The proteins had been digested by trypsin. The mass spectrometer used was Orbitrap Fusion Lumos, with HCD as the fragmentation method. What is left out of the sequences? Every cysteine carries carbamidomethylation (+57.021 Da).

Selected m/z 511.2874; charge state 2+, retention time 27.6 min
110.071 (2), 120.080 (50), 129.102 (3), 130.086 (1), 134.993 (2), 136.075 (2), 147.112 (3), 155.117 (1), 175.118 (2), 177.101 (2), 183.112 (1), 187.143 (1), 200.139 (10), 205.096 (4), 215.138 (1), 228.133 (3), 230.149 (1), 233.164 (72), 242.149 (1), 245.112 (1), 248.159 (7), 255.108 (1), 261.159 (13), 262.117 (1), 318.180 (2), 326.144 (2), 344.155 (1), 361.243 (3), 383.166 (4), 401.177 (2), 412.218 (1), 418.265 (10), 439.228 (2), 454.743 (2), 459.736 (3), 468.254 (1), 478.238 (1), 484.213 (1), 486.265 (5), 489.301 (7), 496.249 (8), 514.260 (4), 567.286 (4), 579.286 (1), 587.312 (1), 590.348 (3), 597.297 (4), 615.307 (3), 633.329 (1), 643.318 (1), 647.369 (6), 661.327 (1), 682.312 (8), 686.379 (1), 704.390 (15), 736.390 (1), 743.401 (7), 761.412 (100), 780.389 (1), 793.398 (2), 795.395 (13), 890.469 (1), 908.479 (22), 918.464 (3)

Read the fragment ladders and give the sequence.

For the precursor at m/z 511.2874 in charge state 2+, the neutral mass is 1020.560 Da.

y ladder from the C-terminus, baseline water + proton = 19.018:
y1 147.112: +128.094 = K
y2 248.159: +101.047 = T
y3 361.243: +113.084 = L/I
y4 418.265: +57.022 = G
y5 489.301: +71.036 = A
y6 590.348: +101.047 = T
y7 647.369: +57.021 = G
y8 704.390: +57.021 = G
y9 761.412: +57.022 = G
y10 908.479: +147.067 = F
Subtracting the last y ion from MH+: 113.09 = L/I

Here is the b series, read from the N-terminus and starting from a proton (1.007):
b2 261.159: +260.152 = a gap that could be F + L/I
b3 318.180: +57.021 = G
b ion 661.327: +343.147 = a gap (residues unknown)
From the last b ion to the whole peptide (MH+ - H2O): 342.23 = a gap (residues unknown)

Matched peptide: LFGGGTAGLTK. Calculated mass: 1020.560 Da. The ladders do not distinguish L from I.

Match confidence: 0.99
Ion assignments:
ion	m/z
y9	761.412
a2	233.164
immonium F	120.080
y10	908.479
y8	704.390
b2	261.159
y4	418.265
y9-18	743.401
y5	489.301
y2	248.159
y7	647.369
internal FG	205.096
y3	361.243
y1-18	129.102
y6	590.348
y1	147.112
b3	318.180
y10(2+)	454.743
internal FG-28	177.101
b8-18	643.318
y2-18	230.149
internal LT-28	187.143
internal FGG	262.117
y10-18	890.469
y1-17	130.086
y8-18	686.379
internal AGL	242.149
a8	633.329
b8	661.327
internal LT	215.138